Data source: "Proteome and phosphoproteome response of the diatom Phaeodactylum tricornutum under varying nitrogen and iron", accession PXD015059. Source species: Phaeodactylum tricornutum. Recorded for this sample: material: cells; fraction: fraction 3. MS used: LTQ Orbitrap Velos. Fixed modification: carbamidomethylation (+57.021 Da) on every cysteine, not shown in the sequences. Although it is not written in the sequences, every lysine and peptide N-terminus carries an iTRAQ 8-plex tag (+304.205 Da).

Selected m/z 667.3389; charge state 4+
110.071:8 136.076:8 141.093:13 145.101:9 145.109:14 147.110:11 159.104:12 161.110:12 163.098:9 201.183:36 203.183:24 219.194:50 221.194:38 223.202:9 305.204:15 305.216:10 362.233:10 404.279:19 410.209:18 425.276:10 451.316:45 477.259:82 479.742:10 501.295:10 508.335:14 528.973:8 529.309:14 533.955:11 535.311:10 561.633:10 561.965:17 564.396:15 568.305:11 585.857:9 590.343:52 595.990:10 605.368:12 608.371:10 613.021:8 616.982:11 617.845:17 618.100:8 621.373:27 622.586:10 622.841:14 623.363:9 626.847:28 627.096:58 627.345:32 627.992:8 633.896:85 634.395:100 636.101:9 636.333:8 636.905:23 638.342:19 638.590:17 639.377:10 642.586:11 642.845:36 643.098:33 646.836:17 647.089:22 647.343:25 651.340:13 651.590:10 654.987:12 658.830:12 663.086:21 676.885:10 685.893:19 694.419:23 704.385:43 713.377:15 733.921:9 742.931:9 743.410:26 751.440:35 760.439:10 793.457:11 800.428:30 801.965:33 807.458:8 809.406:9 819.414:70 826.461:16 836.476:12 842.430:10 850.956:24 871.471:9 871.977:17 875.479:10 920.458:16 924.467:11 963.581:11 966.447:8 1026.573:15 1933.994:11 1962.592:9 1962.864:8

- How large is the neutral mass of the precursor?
  It comes to 2665.326 Da, via (m/z − 1.00728) × 4.

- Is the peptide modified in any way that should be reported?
  Yes, it has oxidation on M6 and phosphorylation on T16.

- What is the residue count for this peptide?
  A total of 17 residues.

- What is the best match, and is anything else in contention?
  - GDLNDM[Oxidation]TNDEAILRRT[Phospho]K (0.99)

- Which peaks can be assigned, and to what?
  305.22 = cleaved tag, 362.23 = b1, 451.32 = y1, 477.26 = b2, 529.31 = y5 2+, 533.96 = y10 3+, 585.86 = y6 2+, 590.34 = b3, 621.37 = y7 2+, 636.91 = y8-H3PO4 2+, 642.85 = p-H3PO4 4+, 643.10 = p-H3PO4 4+ isotope, 651.34 = p-CH4SO 4+, 651.59 = p-CH4SO 4+ isotope, 654.99 = y13 3+, 663.09 = p-NH3 4+, 676.89 = y8-H2O 2+, 685.89 = y8 2+, 694.42 = y9-H3PO4 2+, 704.39 = b4, 743.41 = y9 2+, 751.44 = y10-H3PO4 2+, 800.43 = y10 2+, 801.97 = y11-H3PO4 2+, 819.41 = b5, 842.43 = y11-NH3 2+, 850.96 = y11 2+, 875.48 = y12-H3PO4 2+, 924.47 = y12 2+, 966.45 = b6

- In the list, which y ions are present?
  y1, y5, y6, y7, y8, y9, y10, y11, y12 and y13.

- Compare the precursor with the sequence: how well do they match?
  The theoretical m/z is 667.3412, which gives an error of -3.4 ppm.

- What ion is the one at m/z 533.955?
  For m/z 533.955, the assignment is y10 3+: the last 10 residues (NDEAILRRTK), charge 3+.

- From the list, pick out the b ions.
  b1, b2, b3, b4, b5 and b6.